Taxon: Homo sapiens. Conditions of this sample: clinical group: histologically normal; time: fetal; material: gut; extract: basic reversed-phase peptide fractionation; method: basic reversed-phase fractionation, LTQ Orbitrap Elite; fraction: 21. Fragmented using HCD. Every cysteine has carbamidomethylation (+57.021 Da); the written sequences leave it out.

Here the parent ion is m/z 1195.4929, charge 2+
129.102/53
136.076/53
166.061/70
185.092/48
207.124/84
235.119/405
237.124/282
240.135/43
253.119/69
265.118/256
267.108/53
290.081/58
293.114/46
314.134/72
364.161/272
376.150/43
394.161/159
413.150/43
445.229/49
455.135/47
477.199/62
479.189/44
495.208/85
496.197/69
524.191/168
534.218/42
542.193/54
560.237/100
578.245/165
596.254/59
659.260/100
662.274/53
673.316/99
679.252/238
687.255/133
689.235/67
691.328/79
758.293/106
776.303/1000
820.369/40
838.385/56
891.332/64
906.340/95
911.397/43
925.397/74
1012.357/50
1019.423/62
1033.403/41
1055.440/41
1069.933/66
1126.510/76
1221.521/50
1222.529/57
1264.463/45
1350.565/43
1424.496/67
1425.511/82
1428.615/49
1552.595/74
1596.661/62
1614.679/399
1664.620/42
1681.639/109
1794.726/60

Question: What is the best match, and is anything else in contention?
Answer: TYETTLEKCCAAADPHECYA (confident, 99%)

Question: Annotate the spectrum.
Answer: 136.076 -> Y immonium | 207.124 -> internal PH-CO | 235.119 -> internal PH | 237.124 -> a2 | 253.119 -> y2 | 265.118 -> b2 | 267.108 -> internal HE | 290.081 -> internal EC | 293.114 -> internal YE | 364.161 -> internal PHE | 376.150 -> b3-H2O | 394.161 -> b3 | 413.150 -> y3 | 445.229 -> internal ETTL | 477.199 -> b4-H2O | 479.189 -> internal DPHE | 495.208 -> b4 | 524.191 -> internal PHEC | 542.193 -> y4 | 578.245 -> b5-H2O | 596.254 -> b5 | 679.252 -> y5 | 687.255 -> internal PHECY | 691.328 -> b6-H2O | 758.293 -> y6-H2O | 776.303 -> y6 | 820.369 -> b7-H2O | 838.385 -> b7 | 891.332 -> y7 | 1033.403 -> y9 | 1126.510 -> b9 | 1264.463 -> y11 | 1424.496 -> y12 | 1425.511 -> y12 isotope | 1428.615 -> b12 | 1552.595 -> y13 | 1596.661 -> b14-H2O | 1614.679 -> b14 | 1664.620 -> y14-NH3 | 1681.639 -> y14 | 1794.726 -> y15

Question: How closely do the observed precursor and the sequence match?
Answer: Compared with the calculated m/z (1195.4903), the error amounts to +2.2 ppm.